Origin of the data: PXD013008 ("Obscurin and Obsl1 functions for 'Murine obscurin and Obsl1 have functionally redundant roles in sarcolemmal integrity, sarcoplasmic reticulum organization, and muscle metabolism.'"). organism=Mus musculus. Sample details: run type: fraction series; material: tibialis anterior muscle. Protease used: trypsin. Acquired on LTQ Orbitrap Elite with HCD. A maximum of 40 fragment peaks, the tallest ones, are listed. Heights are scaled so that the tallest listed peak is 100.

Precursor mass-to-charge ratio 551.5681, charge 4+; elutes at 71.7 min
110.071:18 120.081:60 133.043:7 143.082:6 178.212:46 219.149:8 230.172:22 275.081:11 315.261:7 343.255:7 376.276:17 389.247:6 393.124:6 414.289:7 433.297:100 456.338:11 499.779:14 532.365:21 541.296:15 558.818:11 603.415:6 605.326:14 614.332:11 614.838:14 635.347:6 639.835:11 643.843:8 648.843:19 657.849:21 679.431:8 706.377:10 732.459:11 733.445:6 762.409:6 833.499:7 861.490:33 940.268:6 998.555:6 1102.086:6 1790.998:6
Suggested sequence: (tmt)-IIFEEHTQSPIFVGK(tmt)
Probability correct: 0.50
Next best: (tmt)-IIFEEHTQSPLFVGK(tmt) - 0.50
Peak identities for the leading candidate: [(376.276, "y1"), (433.297, "y2"), (532.365, "y3"), (679.431, "y4"), (343.255, "b1"), (456.338, "b2"), (861.490, "b5"), (998.555, "b6"), (499.779, "b6^2"), (614.332, "b8^2"), (657.849, "b9^2"), (706.377, "b10^2"), (541.296, "b7-H2O^2"), (605.326, "b8-H2O^2"), (648.843, "b9-H2O^2"), (315.261, "a1"), (833.499, "a5"), (110.071, "imm(H)"), (120.081, "imm(F)"), (230.172, "cleaved tag"), (614.838, "b8^2 M+1")]